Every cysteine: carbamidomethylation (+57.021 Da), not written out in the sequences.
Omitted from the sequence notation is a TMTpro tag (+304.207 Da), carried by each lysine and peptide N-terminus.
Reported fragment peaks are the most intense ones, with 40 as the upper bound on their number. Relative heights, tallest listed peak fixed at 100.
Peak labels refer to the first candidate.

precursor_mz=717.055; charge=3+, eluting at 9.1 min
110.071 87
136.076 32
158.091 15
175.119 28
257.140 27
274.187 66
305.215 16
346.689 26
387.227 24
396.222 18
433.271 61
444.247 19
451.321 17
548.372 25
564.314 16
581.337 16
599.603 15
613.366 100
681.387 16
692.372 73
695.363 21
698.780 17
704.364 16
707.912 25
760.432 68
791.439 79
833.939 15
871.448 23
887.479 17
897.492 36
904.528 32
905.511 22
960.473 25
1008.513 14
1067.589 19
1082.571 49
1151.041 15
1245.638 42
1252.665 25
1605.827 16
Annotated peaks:
y1 175.119
y2 274.187
y5 613.366
y6 760.432
y7 897.492
y9 1082.571
y10 1245.638
b1 433.271
b2 564.314
b3 692.372
b4 791.439
b5 904.528
b6 1067.589
b8 1252.665
b9++ 695.363
y1-NH3 158.091
y8-NH3 1008.513
Imm-H 110.071
Imm-Y 136.076
whole tag 305.215
Peptide call: QMQVLYGQHFPIEVR (confident)
Intensity explained: 69%; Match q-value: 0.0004; Protein match: Signal transducer and activator of transcription 5A (STAT5A, P42229); Species: Homo sapiens; Measured neutral mass: 2148.143 Da; Order not fixed by the main ion series: G7-Q8, P11-E13

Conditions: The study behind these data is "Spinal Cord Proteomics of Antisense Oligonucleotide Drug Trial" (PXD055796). The sample material stems from Homo sapiens. Protease for the digest: trypsin. The fragmentation method was HCD, and the measurements were made on Orbitrap Astral.